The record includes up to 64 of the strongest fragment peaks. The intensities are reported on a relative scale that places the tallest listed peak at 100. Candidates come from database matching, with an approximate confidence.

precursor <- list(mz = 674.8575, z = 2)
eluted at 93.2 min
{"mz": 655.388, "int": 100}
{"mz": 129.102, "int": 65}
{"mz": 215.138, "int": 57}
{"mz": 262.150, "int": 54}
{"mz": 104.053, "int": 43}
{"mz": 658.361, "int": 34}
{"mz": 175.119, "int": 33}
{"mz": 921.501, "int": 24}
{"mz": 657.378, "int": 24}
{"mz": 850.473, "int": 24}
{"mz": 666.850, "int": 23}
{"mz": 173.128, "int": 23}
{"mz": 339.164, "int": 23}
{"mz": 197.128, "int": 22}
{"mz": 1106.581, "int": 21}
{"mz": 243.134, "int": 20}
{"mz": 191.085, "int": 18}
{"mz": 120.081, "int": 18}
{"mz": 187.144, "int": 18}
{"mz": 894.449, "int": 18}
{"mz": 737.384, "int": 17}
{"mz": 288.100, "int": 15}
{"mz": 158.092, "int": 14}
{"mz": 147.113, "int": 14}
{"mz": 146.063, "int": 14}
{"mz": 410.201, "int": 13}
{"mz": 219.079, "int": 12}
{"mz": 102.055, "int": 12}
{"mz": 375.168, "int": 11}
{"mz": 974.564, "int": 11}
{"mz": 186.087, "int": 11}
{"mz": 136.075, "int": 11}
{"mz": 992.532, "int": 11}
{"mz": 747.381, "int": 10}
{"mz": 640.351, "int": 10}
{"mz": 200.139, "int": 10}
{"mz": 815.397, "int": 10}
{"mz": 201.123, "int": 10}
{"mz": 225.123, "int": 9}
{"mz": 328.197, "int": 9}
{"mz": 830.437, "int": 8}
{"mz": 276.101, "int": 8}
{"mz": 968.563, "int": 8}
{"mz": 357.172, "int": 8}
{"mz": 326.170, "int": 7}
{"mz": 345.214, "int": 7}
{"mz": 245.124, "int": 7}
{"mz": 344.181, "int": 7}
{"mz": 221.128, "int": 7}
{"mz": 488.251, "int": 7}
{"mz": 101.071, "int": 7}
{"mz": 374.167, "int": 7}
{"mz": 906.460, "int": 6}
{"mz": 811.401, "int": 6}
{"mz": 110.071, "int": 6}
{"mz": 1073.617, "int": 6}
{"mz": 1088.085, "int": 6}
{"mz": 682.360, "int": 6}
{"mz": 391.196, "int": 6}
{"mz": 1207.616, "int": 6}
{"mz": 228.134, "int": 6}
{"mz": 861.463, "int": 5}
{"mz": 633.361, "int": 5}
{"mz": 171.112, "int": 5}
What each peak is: 147.113 = y_1 +K, 737.384 = y_6, 850.473 = y_7 +L, 921.501 = y_8 +A, 992.532 = y_9 +A, 1106.581 = y_10 +N, 243.134 = b_2 +EI, 357.172 = b_3 +N, 129.102 = y_1-H2O, 488.251 = y_9-NH3 2+, 225.123 = b_2-H2O, 339.164 = b_3-H2O, 410.201 = b_4-H2O, 102.055 = a_1, 215.138 = a_2, 120.081 = F immonium
Ranking:
1. EINAALNTFIDK [0.70]
2. EINAAINTFIDK [0.25]
The I/L forms fit the peaks equally well.

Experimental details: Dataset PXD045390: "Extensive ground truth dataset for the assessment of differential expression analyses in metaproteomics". Cleaved with trypsin. Instrument: Orbitrap Exploris 480 (fragmentation by HCD).